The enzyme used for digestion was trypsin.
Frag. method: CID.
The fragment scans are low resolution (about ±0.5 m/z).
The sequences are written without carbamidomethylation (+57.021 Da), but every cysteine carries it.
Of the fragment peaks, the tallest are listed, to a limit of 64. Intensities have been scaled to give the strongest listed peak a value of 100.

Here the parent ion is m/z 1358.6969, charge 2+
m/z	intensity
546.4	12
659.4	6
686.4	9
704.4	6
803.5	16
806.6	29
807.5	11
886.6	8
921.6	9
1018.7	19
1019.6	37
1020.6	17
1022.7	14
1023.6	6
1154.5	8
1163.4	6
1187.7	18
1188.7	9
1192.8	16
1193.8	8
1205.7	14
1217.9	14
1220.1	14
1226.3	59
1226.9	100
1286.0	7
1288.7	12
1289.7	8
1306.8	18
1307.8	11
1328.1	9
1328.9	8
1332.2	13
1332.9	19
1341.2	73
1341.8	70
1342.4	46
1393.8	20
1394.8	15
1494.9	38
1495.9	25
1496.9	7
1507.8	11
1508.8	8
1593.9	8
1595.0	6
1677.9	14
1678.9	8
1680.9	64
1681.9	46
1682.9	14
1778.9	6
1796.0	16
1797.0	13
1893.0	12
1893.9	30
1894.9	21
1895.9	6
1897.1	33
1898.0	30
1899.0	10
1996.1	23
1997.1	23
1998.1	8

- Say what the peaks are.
  y6 = 546.4 | y7 = 659.4 | y8 = 806.6 | y10 = 1022.7 | y12 = 1192.8 | y13 = 1306.8 | y14 = 1393.8 | y15 = 1494.9 | y16 = 1593.9 | y17 = 1680.9 | y19 = 1897.1 | y20 = 1996.1 | y25++ = 1226.3 | y13-H2O = 1288.7 | b7-NH3 = 704.4 | b8-NH3 = 803.5 | b10-H2O = 1018.7 | b10-NH3 = 1019.6 | b12-NH3 = 1205.7 | b15-NH3 = 1507.8 | b17-NH3 = 1677.9 | b19-H2O = 1893.0 | b19-NH3 = 1893.9 | y9 or b9 = 921.6 | y18 or b18 = 1796.0 | y8 13C = 807.5 | b10-NH3 13C = 1020.6 | y10 13C = 1023.6 | y12 13C = 1193.8 | y13 13C = 1307.8 | y14 13C = 1394.8 | y15 13C = 1495.9 | b15-NH3 13C = 1508.8 | y16 13C = 1595.0 | b17-NH3 13C = 1678.9 | y17 13C = 1681.9 | b19-NH3 13C = 1894.9 | y19 13C = 1898.0 | y20 13C = 1997.1

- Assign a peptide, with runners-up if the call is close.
  QHPGTTVVTDSVTSNGLTDFITALGGK
Reliability: 0.99

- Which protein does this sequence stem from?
  phosphoglucomutase (alpha-D-glucose-1,6-bisphosphate-dependent) (CHLRE_03g144707v5, A0A2K3DV69), residues 483 to 509.